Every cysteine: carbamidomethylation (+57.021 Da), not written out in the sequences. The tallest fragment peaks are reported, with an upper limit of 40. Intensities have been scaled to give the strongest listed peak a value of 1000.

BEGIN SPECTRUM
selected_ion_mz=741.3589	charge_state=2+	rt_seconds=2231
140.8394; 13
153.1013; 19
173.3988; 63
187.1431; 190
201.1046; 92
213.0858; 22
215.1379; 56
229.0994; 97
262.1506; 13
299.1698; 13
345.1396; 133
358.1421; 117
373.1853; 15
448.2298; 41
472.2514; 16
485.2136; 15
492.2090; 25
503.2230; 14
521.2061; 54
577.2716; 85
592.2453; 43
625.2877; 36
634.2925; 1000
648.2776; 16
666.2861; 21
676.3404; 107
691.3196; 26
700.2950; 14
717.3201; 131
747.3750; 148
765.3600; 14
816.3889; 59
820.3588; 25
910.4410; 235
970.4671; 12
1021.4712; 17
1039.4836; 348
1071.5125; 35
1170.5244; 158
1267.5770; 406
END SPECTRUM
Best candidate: TLPMEYAVEWSR
Probability correct: 99%
Molecular formula: C67H100N16O20S | Theoretical neutral mass: 1480.7021 Da | Mass error: +0.8 ppm | Protein: FeS cluster assembly protein SufB (sufB, A0A0D8FY05) | Location: 444-455 | Precursor neutral mass: 1480.703 Da | Order not fixed by the main ion series: T1-L2, S11-R12
Matched peaks: {"a2": 187.1431, "int(PM-CO)": 201.1046, "b2": 215.1379, "int(PM)": 229.0994, "y2": 262.1506, "int(PME)": 358.1421, "y3": 448.2298, "int(PMEY)": 521.2061, "y4": 577.2716, "int(PMEYA)": 592.2453, "y10-H2O^2": 625.2877, "y10^2": 634.2925, "y5": 676.3404, "b6-H2O": 717.3201, "y6": 747.3750, "y7": 910.4410, "y8-H2O": 1021.4712, "y8": 1039.4836, "y9": 1170.5244, "y10": 1267.5770}

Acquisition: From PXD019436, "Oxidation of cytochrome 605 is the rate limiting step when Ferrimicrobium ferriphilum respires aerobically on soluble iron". The sample derives from Ferrimicrobium acidiphilum DSM 19497. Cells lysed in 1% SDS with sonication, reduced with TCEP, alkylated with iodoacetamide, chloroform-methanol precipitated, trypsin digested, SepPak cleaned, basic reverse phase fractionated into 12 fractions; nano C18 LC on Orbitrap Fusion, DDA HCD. Sample details: run type: fraction series; strain: DSM 19497; material: cells; fraction: basic reverse phase fraction 11. Proteolysis: trypsin. These are HCD spectra acquired on Orbitrap Fusion.